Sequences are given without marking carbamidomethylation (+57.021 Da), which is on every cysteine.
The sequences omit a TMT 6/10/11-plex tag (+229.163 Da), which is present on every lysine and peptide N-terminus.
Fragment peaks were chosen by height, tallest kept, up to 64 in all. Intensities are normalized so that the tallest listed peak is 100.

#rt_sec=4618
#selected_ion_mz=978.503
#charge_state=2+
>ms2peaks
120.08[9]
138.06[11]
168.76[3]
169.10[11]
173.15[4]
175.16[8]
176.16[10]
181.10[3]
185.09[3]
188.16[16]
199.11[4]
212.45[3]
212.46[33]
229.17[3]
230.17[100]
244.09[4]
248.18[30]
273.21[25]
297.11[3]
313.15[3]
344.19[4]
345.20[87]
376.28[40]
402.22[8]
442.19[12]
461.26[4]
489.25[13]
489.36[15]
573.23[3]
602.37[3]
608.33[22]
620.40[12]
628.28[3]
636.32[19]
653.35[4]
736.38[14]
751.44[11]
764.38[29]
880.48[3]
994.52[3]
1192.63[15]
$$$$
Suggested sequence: N[Deamidated]GSFQPTNEMMLK
Estimated probability: 0.99
Chemical formula: C79[13C]8H140N18[15N]2O26S2; Share of listed intensity explained: 71%; From protein: Acyl-CoA-binding domain-containing protein 5 (Acbd5, Q5XG73); Protein positions: 61-73; Taxon: Mus musculus; Observed mass: 1954.991 Da; Stretches of unproven order: P6-T7
Fragment assignments: {"F immonium": 120.08, "PT-18 internal": 181.10, "PT internal": 199.11, "whole tag": 230.17, "NE internal": 244.09, "PTN internal": 313.15, "b1": 345.20, "y1": 376.28, "b2": 402.22, "PTNE internal": 442.19, "a3": 461.26, "b3": 489.25, "y2": 489.36, "PTNEM internal": 573.23, "a4": 608.33, "y3": 620.40, "b4": 636.32, "a5": 736.38, "y4": 751.44, "b5": 764.38, "y5": 880.48, "y6": 994.52, "y8": 1192.63}

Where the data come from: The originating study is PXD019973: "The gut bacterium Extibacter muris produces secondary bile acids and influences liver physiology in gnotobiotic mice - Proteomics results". The sample was sourced from Mus musculus. The sample: material: liver. The enzyme used for digestion was trypsin. Which instrument? Q Exactive HF.